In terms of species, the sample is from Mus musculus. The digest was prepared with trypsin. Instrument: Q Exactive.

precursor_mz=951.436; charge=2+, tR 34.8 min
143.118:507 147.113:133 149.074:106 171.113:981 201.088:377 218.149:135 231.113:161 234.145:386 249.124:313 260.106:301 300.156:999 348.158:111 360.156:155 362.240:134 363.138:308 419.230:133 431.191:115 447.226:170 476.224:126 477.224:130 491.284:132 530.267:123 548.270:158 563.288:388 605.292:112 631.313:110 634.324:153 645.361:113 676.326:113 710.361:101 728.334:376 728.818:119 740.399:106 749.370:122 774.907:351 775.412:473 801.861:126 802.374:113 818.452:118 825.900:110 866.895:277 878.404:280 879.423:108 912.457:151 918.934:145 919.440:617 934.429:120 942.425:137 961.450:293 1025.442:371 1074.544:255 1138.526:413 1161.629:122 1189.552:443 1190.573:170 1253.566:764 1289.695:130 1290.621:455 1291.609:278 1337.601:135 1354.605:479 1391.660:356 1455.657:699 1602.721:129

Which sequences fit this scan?
1) VAEFTTN(deam)LM(ox)EEEEKSK (near certain, 99%)

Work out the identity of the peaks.
* 147.11 = y1
* 234.15 = y2
* 362.24 = y3
* 491.28 = y4
* 749.37 = y6
* 878.40 = y7
* 1025.44 = y8
* 1138.53 = y9
* 1253.57 = y10
* 1354.61 = y11
* 1455.66 = y12
* 728.33 = y12 2+
* 1602.72 = y13
* 801.86 = y13 2+
* 171.11 = b2
* 300.16 = b3
* 447.23 = b4
* 548.27 = b5
* 961.45 = y8-CH4SO
* 1189.55 = y10-CH4SO
* 1391.66 = y12-CH4SO
* 530.27 = b5-H2O
* 631.31 = b6-H2O
* 143.12 = a2
* 419.23 = a4
* 919.44 = p-CH4SO 2+
* 942.43 = p-H2O 2+
* 201.09 = internal AE
* 231.11 = internal FT-H2O
* 249.12 = internal FT
* 348.16 = internal AEF

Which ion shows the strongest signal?
m/z 300.156 corresponds to b3, i.e. the first 3 residues (VAE), charge 1+.

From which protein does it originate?
Myosin-9 (Myh9, Q8VDD5), residues 1001 to 1016.